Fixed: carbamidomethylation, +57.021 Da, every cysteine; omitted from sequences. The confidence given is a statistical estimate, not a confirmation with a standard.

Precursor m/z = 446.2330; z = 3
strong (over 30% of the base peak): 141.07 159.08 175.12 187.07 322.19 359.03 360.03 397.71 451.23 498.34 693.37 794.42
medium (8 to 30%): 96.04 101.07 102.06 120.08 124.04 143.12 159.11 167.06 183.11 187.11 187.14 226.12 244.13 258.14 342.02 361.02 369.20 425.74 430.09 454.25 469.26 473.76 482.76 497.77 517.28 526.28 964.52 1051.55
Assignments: 175.12 y1 +R | 322.19 y2 +F | 451.23 y3 +E | 226.12 y3 2+ | 693.37 y4 +K[+114.0429] | 794.42 y5 +T | 397.71 y5 2+ | 454.25 y6 2+ +L | 964.52 y7 +G | 482.76 y7 2+ | 1051.55 y8 +S | 526.28 y8 2+ | 187.07 b2 +GE | 473.76 y7-H2O 2+ | 517.28 y8-H2O 2+ | 159.08 a2 | 258.14 a3 | 159.11 VS-CO internal | 187.11 VS internal | 244.13 VSG internal | 102.06 imm. E | 120.08 imm. F
Peptide matches:
1. GEVSGLTK[+114.0429]EFR | 99%
Mods: a diglycine remnant of ubiquitin on K8
Elemental formula: C57H93N17O20
Calculated mass: 1335.6783 Da
Precursor error: -0.8 ppm
Cleavages seen: 9 of 10
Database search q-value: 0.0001
Measured neutral mass: 1335.677 Da
Residues the ladder does not order: G1-E2

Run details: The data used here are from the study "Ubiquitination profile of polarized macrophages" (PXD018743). The sample was prepared from Mus musculus. Recorded for this sample: material: macrophages; treatment: vehicle (PBS); extract: K-ε-GG ubiquitin remnant peptide enrichment. Digest: trypsin. Data were collected with HCD fragmentation on Q Exactive.